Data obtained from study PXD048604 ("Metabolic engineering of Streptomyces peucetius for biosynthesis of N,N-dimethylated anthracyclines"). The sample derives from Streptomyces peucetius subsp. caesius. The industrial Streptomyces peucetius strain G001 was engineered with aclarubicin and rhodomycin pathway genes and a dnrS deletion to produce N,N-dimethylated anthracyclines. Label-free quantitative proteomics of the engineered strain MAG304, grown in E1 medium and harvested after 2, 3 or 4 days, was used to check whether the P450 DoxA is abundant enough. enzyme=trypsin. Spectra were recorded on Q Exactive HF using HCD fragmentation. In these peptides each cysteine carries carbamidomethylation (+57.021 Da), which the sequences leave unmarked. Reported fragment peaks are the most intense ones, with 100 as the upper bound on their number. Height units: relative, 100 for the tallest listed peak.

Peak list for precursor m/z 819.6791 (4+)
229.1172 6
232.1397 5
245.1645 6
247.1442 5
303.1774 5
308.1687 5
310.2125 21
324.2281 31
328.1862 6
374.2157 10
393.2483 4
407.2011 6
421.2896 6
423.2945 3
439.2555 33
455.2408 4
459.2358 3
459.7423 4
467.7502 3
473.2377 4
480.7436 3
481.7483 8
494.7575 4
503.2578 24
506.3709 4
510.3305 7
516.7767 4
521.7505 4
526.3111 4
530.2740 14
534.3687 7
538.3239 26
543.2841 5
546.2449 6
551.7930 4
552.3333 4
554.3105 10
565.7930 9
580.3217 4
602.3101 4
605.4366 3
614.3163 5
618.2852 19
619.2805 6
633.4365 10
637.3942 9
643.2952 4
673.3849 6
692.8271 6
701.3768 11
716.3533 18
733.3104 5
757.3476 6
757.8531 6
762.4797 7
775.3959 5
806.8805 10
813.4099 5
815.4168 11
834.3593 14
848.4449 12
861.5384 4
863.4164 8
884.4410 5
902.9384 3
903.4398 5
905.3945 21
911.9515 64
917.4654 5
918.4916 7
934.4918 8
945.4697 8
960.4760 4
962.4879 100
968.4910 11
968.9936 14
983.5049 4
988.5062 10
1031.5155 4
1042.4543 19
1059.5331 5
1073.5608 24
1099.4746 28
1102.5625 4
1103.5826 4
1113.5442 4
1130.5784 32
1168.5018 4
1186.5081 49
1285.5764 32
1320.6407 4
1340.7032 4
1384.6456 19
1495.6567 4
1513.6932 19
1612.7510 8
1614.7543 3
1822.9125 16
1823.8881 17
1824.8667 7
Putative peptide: FVGLHFFNPAPLLPLVEVVSGHATDDEAAGR [confident, 99%]
PTMs: none | Intensity explained: 79% | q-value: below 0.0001 | Precursor neutral mass: 3274.687 Da
Ions assigned:
  232.1397 y2+
  303.1774 y3+
  374.2157 y4+
  503.2578 y5+
  618.2852 y6+
  733.3104 y7+
  834.3593 y8+
  905.3945 y9+
  1042.4543 y10+
  1099.4746 y11+
  1186.5081 y12+
  1285.5764 y13+
  643.2952 y13++
  1384.6456 y14+
  692.8271 y14++
  1513.6932 y15+
  757.3476 y15++
  1612.7510 y16+
  806.8805 y16++
  863.4164 y17++
  911.9515 y18++
  968.4910 y19++
  1073.5608 y21++
  247.1442 b2+
  554.3105 b5+
  701.3768 b6+
  848.4449 b7+
  962.4879 b8+
  481.7483 b8++
  1059.5331 b9+
  530.2740 b9++
  1130.5784 b10+
  565.7930 b10++
  614.3163 b11++
  1340.7032 b12+
  1168.5018 y12-H2O+
  902.9384 y18-H2O++
  903.4398 y18-NH3++
  945.4697 b8-NH3+
  473.2377 b8-NH3++
  1113.5442 b10-NH3+
  526.3111 a5+
  673.3849 a6+
  934.4918 a8+
  815.4168 prec-NH3++++
  229.1172 int. VE
  310.2125 int. PLV
  324.2281 int. PLL
  328.1862 int. VEV
  423.2945 int. LPLV
  439.2555 int. PLVE
  455.2408 int. GLHF
  534.3687 int. PLLPL
  538.3239 int. PLVEV
  546.2449 int. HFFN
  633.4365 int. PLLPLV
  637.3942 int. PLVEVV
  757.8531 y15++ isotope
  968.9936 y19++ isotope